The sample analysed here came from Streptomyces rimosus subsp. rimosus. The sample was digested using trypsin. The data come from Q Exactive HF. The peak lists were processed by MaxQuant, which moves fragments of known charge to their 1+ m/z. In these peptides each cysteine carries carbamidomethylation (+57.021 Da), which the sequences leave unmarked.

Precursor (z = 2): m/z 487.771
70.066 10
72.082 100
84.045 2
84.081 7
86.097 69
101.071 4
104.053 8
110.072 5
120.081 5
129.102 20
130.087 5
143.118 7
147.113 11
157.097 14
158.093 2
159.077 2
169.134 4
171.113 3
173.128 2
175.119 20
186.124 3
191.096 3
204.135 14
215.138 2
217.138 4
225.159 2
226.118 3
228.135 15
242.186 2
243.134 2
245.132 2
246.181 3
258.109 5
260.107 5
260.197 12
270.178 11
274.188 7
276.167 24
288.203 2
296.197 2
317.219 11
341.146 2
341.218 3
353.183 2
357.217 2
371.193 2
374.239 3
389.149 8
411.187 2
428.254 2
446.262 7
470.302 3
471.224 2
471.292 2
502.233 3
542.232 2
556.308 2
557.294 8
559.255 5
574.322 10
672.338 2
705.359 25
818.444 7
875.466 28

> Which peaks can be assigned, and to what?
  72.082 immonium V
  84.045 immonium E-H2O
  84.081 immonium K-NH3
  86.097 immonium L/I
  101.071 immonium Q
  104.053 immonium M
  129.102 a2
  130.087 y1-NH3
  143.118 internal GL-CO
  147.113 y1
  157.097 b2
  171.113 internal GL
  186.124 y2-H2O
  204.135 y2
  215.138 internal EI-CO
  217.138 internal LM-CO
  242.186 a3
  243.134 internal EI
  245.132 internal LM
  258.109 internal QE
  260.107 internal MQ
  270.178 b3
  317.219 y3
  353.183 y6++
  371.193 internal QEI
  389.149 internal MQE
  428.254 y4-H2O
  446.262 y4
  502.233 internal LMQE
  556.308 y5-H2O
  557.294 y5-NH3
  574.322 y5
  705.359 y6
  818.444 y7
  875.466 y8

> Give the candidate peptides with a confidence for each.
VGLMQEIGK, 99%